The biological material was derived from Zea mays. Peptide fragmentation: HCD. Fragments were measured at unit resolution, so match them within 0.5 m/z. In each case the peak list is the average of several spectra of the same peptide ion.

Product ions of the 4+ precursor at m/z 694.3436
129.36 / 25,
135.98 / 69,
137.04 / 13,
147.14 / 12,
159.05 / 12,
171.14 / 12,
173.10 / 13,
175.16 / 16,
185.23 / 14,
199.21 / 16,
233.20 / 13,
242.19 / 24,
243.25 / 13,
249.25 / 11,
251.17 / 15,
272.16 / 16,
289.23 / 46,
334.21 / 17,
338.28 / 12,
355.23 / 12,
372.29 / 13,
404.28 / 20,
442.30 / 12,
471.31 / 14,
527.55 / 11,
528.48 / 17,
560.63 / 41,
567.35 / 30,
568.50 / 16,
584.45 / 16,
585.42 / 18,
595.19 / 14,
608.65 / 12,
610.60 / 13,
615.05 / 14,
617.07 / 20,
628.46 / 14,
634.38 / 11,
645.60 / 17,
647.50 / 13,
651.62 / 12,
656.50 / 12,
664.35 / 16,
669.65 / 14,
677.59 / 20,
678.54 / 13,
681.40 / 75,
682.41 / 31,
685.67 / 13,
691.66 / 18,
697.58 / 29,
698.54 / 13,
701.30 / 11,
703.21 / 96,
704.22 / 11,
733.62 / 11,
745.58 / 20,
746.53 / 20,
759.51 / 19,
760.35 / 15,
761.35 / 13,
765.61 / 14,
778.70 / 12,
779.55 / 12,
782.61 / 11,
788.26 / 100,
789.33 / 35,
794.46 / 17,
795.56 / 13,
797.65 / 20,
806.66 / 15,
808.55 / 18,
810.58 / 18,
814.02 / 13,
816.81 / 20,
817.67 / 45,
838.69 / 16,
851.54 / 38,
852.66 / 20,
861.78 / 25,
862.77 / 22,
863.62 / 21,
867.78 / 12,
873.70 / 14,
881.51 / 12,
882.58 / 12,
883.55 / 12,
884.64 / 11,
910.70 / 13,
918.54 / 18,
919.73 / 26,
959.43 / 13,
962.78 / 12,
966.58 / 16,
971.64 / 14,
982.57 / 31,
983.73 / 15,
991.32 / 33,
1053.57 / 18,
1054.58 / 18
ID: RTNVLLLGDHIGDLGM(ox)SDGLNYDNR (prob. 99%)
Formula: C116H188N36O41S
Cleavages seen: 21 of 24
Residues the ladder does not order: R1-N3, G8-D9
Annotation:
y1+ 175.16
y2+ 289.23
y3+ 404.28
y4+ 567.35
y5+ 681.40
y6+ 794.46
y7+ 851.54
y8+ 966.58
y9+ 1053.57
b3+ 372.29
b4+ 471.31
b5+ 584.45
b6+ 697.58
b7+ 810.58
b9+ 982.57
b10++ 560.63
b11++ 617.07
b12++ 645.60
b13++ 703.21
b14++ 759.51
b15++ 788.26
b18++ 962.78
b19++ 991.32
y5-NH3+ 664.35
b3-NH3+ 355.23
imm(Y) 135.98
y5+ 13C 682.41
b6+ 13C 698.54
y7+ 13C 852.66
b9+ 13C 983.73